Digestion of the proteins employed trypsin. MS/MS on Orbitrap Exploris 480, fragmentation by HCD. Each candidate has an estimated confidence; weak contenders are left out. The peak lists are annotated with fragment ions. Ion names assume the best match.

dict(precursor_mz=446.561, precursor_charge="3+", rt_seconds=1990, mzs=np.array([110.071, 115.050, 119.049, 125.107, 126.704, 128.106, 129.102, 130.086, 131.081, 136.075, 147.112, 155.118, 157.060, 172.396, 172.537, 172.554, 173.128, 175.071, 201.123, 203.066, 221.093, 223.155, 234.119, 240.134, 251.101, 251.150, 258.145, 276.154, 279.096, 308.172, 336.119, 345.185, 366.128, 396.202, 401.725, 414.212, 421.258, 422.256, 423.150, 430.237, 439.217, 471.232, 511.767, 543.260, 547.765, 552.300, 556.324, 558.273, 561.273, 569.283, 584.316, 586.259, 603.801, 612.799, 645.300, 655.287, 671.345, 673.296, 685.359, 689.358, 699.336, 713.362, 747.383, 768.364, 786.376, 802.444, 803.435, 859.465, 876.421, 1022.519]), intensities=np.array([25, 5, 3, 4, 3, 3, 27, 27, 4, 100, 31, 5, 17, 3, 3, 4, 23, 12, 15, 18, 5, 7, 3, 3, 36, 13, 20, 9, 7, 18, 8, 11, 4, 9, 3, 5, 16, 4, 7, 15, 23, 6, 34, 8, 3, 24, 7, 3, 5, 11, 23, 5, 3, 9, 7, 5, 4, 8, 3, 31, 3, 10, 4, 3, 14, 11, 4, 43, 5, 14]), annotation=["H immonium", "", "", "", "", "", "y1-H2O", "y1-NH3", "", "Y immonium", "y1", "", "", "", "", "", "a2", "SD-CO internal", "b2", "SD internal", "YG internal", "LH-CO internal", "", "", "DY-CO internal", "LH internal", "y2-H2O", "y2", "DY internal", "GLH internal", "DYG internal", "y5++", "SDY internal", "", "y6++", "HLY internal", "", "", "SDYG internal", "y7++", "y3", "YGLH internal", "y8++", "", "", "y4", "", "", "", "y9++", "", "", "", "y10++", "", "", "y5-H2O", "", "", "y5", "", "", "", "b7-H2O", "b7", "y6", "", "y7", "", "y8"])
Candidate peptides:
* LSDYGLHLYEK 99%
Formula: C62H92N14O19
Matched intensity: 78%
Bonds covered: 10 of 10